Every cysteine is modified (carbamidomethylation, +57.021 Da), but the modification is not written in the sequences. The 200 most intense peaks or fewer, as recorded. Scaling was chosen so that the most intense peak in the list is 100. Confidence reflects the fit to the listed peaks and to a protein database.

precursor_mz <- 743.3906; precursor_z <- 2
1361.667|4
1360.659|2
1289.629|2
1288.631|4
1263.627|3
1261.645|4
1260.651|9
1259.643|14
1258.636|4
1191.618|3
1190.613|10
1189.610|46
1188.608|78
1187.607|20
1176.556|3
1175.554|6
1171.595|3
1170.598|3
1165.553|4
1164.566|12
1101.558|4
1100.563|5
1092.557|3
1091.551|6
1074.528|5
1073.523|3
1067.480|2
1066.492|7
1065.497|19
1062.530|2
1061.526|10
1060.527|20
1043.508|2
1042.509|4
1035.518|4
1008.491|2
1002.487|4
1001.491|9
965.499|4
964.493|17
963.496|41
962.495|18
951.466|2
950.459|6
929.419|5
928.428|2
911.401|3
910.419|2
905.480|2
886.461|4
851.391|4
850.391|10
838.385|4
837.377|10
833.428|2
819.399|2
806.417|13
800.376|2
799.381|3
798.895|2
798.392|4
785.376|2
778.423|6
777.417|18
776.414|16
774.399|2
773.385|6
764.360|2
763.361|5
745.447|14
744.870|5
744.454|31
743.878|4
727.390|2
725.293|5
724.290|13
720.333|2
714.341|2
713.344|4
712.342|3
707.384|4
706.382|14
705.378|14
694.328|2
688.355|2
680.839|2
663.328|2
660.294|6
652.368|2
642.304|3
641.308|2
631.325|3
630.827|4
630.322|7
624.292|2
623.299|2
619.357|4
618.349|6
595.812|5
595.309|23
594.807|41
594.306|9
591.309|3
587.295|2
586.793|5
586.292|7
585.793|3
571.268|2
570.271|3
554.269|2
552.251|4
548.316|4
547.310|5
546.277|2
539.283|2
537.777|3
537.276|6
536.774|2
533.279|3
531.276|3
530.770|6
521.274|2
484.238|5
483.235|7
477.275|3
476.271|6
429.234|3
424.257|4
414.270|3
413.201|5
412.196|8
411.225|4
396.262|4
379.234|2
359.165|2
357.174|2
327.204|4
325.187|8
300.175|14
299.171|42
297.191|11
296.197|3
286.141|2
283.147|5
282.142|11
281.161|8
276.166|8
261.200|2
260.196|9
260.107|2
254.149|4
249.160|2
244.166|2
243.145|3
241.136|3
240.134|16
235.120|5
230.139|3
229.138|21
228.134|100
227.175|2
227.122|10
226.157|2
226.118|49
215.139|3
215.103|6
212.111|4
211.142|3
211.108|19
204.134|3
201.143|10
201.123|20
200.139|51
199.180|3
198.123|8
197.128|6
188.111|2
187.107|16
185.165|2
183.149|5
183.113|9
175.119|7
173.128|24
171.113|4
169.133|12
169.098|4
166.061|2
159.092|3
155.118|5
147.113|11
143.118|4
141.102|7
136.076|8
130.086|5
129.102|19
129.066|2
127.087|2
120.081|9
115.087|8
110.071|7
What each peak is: 147.113 y1 +K, 260.196 y2 +L, 476.271 y4 +SE, 547.310 y5 +A, 618.349 y6 +A, 705.378 y7 +S, 776.414 y8 +A, 962.495 y9 +W, 1187.607 y11 +PQ, 594.306 y11++, 1258.636 y12 +A, 228.134 b2 +NL, 299.171 b3 +A, 129.102 y1-H2O, 130.086 y1-NH3, 688.355 y7-NH3, 1073.523 y10-NH3, 536.774 y10-H2O++, 585.793 y11-NH3++, 211.108 b2-NH3, 281.161 b3-H2O, 282.142 b3-NH3, 200.139 a2, 412.196 PQW internal, 483.235 APQW internal, 570.271 PQWAS internal, 641.308 PQWASA internal, 159.092 Imm-W, 201.143 a2 isotope, 212.111 b2-NH3 isotope, 229.138 b2 isotope, 230.139 b2 2nd isotope, 261.200 y2 isotope, 283.147 b3-NH3 isotope, 300.175 b3 isotope, 477.275 y4 isotope, 484.238 APQW internal isotope, 619.357 y6 isotope
Peptide: NLAPQWASAASELK
Estimated confidence: 99%
Next best: none in contention
Formula: C66H104N18O21
Monoisotopic mass: 1484.7623 Da
Error: +2.9 ppm
Share of listed intensity explained: 30%
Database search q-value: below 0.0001
From protein: Protein disulfide-isomerase A6 homolog (100113567, A0A7M7LJ81)
Location: 194-207
Taxon: Nasonia vitripennis
Residues the ladder does not order: N1-L2, P4-Q5, S11-E12

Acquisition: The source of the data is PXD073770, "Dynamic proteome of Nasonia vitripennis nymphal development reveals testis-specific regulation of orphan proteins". Species sampled: Nasonia vitripennis. Digestion of the proteins employed trypsin. The mass spectrometer was Q Exactive HF.